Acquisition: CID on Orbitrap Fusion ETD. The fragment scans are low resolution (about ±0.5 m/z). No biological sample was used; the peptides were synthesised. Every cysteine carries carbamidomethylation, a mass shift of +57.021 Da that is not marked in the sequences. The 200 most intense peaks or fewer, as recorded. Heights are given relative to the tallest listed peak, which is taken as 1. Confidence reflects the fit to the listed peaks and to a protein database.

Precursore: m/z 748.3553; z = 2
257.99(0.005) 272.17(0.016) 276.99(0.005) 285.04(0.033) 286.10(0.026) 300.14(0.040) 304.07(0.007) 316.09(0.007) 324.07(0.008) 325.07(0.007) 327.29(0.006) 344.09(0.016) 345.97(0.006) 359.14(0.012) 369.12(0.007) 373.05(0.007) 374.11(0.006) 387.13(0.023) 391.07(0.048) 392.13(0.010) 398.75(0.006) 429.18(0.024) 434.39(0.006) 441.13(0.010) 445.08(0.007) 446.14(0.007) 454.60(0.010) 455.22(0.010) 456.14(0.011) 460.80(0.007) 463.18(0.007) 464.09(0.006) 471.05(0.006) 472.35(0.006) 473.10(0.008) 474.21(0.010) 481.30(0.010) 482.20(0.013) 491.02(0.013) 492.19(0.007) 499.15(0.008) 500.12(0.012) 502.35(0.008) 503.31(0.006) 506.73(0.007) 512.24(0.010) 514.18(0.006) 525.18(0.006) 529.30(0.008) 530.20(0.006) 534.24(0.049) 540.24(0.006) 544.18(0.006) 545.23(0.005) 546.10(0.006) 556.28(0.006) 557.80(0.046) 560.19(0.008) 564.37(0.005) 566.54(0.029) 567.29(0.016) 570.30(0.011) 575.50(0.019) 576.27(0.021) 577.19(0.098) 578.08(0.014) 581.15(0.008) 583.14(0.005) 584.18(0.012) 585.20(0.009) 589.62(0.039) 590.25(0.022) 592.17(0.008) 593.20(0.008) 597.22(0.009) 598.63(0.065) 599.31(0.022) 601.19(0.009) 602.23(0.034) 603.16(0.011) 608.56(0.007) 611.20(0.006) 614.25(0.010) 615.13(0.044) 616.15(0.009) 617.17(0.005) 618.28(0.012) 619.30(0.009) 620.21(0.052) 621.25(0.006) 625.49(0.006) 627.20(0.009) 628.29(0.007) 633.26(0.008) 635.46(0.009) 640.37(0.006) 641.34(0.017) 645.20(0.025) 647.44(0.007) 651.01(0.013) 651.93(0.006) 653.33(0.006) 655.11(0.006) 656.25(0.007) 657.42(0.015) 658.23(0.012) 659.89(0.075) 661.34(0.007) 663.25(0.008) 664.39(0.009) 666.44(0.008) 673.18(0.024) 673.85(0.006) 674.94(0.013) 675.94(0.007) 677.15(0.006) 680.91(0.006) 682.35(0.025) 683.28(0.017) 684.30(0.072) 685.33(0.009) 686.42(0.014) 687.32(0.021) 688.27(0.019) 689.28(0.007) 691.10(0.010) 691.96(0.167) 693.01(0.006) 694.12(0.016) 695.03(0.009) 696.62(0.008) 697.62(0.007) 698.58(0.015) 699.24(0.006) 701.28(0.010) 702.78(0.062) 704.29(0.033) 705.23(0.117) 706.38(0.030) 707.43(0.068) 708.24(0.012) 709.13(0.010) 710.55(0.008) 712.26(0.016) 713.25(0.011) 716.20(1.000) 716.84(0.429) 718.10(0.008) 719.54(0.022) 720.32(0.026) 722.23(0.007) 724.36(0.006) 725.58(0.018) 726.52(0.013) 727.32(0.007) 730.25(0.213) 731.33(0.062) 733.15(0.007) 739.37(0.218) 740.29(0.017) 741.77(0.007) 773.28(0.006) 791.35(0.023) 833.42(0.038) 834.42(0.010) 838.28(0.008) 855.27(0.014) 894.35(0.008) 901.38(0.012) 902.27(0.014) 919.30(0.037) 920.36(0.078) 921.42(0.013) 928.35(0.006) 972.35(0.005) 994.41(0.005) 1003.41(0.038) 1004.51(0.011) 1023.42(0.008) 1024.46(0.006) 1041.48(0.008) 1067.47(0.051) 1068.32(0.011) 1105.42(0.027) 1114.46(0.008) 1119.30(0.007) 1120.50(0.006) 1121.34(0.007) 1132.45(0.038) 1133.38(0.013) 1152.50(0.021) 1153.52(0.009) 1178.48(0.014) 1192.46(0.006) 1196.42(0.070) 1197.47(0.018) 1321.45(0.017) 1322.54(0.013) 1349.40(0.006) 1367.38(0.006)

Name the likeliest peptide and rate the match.
IWEM[Oxidation]SKQWSER - high, 99%

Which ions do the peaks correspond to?
391.07	y3
577.19	y4
705.23	y5
833.42	y6
920.36	y7
1067.47	y8
534.24	y8 2+
1196.42	y9
691.96	y10 2+
300.14	b2
429.18	b3
576.27	b4
791.35	b6
919.30	b7
1105.42	b8
687.32	y5-H2O
645.20	b5-H2O
739.37	precursor-H2O 2+
392.13	y3 isotope
578.08	y4 isotope
706.38	y5 isotope
834.42	y6 isotope
921.42	y7 isotope
1068.32	y8 isotope
1197.47	y9 isotope

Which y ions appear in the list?
y3, y4, y5, y6, y7, y8, y9 and y10.

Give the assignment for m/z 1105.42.
Peak at m/z 1105.42, assigned b8: the first 8 residues (IWEMSKQW), charge 1+.

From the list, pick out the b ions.
b2, b3, b4, b6, b7 and b8.